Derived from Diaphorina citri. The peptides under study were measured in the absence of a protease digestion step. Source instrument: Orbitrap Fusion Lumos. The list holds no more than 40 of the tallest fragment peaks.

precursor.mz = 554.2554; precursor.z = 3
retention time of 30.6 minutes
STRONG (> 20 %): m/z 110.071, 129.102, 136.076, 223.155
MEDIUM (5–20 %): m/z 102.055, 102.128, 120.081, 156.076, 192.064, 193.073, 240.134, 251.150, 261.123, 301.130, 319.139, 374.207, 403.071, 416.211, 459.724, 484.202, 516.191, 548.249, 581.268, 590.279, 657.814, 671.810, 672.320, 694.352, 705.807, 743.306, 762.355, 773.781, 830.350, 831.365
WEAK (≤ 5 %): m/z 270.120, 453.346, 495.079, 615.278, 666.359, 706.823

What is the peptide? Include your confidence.
HIGSGLEHSFGGYHY - very high, 99%

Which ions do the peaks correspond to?
* 319.139 = y2
* 270.120 = y4^2
* 743.306 = y6
* 830.350 = y7
* 484.202 = y8^2
* 705.807 = y13^2
* 762.355 = y14^2
* 251.150 = b2
* 694.352 = b7
* 416.211 = b8^2
* 459.724 = b9^2
* 590.279 = b12^2
* 671.810 = b13^2
* 301.130 = y2-18
* 581.268 = b12-18^2
* 223.155 = a2
* 666.359 = a7
* 548.249 = prec-18^3
* 102.055 = immonium E
* 110.071 = immonium H
* 120.081 = immonium F
* 136.076 = immonium Y